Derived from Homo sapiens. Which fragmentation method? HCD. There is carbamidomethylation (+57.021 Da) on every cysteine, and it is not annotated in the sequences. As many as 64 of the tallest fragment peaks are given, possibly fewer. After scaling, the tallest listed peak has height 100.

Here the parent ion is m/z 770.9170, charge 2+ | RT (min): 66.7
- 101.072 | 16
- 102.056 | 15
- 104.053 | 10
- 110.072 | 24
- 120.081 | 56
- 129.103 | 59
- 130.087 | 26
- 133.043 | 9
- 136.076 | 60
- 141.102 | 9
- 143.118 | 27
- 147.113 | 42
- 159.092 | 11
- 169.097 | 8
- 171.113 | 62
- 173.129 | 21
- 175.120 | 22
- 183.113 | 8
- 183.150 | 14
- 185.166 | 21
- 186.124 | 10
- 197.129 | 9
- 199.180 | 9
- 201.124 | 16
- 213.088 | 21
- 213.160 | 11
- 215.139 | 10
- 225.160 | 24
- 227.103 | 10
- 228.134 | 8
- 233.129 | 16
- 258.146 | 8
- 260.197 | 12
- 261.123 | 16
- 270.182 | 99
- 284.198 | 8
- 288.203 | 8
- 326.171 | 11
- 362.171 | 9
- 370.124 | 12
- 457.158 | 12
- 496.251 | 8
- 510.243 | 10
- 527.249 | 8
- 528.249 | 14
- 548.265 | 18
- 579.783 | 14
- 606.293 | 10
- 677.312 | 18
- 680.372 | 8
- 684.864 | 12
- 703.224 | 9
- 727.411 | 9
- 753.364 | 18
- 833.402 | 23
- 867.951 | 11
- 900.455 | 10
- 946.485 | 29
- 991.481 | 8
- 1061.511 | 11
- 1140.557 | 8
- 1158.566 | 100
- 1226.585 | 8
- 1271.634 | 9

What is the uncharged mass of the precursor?
Mass (neutral) 1539.819 Da, computed as (m/z − 1.00728) × 2.

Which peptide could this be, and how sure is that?
- GLVLPDIGVEGSEQK (99%)

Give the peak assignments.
{"y1 +K": 147.11, "y5": 548.27, "y6 +E": 677.31, "y8 +GV": 833.40, "y9 +I": 946.49, "y10 +D": 1061.51, "y11 +P": 1158.57, "y11^2": 579.78, "b2 +GL": 171.11, "b3 +V": 270.18, "y1-H2O": 129.10, "y1-NH3": 130.09, "y2-NH3": 258.15, "y11-H2O": 1140.56, "a2": 143.12, "internal-LV-CO": 185.17, "internal-PD": 213.09, "internal-LV": 213.16, "internal-LPD": 326.17, "immonium Q": 101.07, "immonium E": 102.06}

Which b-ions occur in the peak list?
b2 and b3.

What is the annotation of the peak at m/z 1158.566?
The peak at m/z 1158.566 is the ion y11, which here means the last 11 residues (PDIGVEGSEQK), charge 1+.